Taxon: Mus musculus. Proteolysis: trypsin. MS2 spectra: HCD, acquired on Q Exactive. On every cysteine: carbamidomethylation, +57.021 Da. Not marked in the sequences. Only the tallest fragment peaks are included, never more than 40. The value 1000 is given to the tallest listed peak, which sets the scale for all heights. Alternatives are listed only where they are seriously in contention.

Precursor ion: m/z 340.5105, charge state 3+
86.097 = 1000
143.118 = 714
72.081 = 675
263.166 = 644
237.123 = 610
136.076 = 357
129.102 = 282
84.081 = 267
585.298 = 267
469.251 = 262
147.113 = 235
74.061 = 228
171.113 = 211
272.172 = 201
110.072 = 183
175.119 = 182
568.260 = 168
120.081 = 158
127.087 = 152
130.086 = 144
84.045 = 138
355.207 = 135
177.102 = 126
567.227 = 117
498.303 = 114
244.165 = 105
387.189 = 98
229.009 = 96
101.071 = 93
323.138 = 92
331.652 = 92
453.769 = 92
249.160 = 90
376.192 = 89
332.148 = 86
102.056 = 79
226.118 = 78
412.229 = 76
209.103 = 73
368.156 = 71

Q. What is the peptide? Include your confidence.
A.
#1 AVTYTEHAK (confidence 0.90)

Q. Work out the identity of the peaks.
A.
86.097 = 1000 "none"
143.118 = 714 "a2"
72.081 = 675 "imm(V)"
263.166 = 644 "none"
237.123 = 610 "none"
136.076 = 357 "imm(Y)"
129.102 = 282 "y1-H2O"
84.081 = 267 "imm(K-NH3)"
585.298 = 267 "y5"
469.251 = 262 "none"
147.113 = 235 "y1"
74.061 = 228 "y1 2+"
171.113 = 211 "b2"
272.172 = 201 "none"
110.072 = 183 "imm(H)"
175.119 = 182 "none"
568.260 = 168 "none"
120.081 = 158 "none"
127.087 = 152 "none"
130.086 = 144 "y1-NH3"
84.045 = 138 "imm(E-H2O)"
355.207 = 135 "y3"
177.102 = 126 "none"
567.227 = 117 "none"
498.303 = 114 "none"
244.165 = 105 "a3"
387.189 = 98 "none"
229.009 = 96 "none"
101.071 = 93 "none"
323.138 = 92 "none"
331.652 = 92 "none"
453.769 = 92 "none"
249.160 = 90 "none"
376.192 = 89 "none"
332.148 = 86 "none"
102.056 = 79 "imm(E)"
226.118 = 78 "none"
412.229 = 76 "none"
209.103 = 73 "none"
368.156 = 71 "internal TEH"

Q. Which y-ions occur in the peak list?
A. y1, y3 and y5.

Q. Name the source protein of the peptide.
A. Histone H4 (H4c1, P62806), residues 70 to 78 (other genes whose proteins hold it: 1).